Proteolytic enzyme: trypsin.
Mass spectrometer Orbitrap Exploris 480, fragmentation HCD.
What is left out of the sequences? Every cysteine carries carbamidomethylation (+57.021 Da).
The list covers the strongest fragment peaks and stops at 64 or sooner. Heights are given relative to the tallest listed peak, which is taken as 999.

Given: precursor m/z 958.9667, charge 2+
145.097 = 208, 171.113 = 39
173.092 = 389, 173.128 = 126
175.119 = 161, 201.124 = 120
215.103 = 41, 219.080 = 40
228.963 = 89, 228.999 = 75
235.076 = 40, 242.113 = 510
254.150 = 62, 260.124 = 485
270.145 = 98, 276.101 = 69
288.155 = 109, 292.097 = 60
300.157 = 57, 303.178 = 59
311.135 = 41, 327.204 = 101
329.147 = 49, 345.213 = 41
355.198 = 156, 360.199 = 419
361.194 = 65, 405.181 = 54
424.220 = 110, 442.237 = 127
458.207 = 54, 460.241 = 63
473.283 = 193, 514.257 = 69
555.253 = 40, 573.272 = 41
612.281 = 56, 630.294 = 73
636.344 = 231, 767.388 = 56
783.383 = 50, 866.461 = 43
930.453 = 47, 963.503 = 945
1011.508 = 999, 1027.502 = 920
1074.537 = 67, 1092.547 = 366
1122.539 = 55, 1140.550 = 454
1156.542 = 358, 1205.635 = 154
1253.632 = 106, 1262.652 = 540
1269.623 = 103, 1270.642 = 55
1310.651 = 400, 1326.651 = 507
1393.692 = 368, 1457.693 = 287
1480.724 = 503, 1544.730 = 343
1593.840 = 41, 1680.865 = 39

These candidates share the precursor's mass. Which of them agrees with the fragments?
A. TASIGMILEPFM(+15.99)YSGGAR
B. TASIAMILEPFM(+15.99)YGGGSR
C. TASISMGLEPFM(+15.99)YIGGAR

C (TASISMGLEPFM(+15.99)YIGGAR). The b and y ion matches total 6 for A, 4 for B and 17 for C.

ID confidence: firm, 98%
Peak identities: a2 = 145.097, int. GL = 171.113, b2 = 173.092, int. SI-CO = 173.128, y1 = 175.119, int. SI = 201.124, int. SM = 219.080, b3-H2O = 242.113, b3 = 260.124, int. SIS-H2O = 270.145, int. SMG = 276.101, int. SIS = 288.155, int. GLE = 300.157, y3 = 303.178, b4-H2O = 355.198, y4 = 360.199, b5 = 460.241, y5 = 473.283, y9^2 = 514.257, b6-H2O = 573.272, b7-H2O = 630.294, y6 = 636.344, y7 = 783.383, y8 = 930.453, y9-CH4SO = 963.503, y9 = 1027.502, y10-CH4SO = 1092.547, y10 = 1156.542, y11-CH4SO = 1205.635, y12-CH4SO = 1262.652, y11 = 1269.623, y12 = 1326.651, y13-CH4SO = 1393.692, y13 = 1457.693, y14-CH4SO = 1480.724, y14 = 1544.730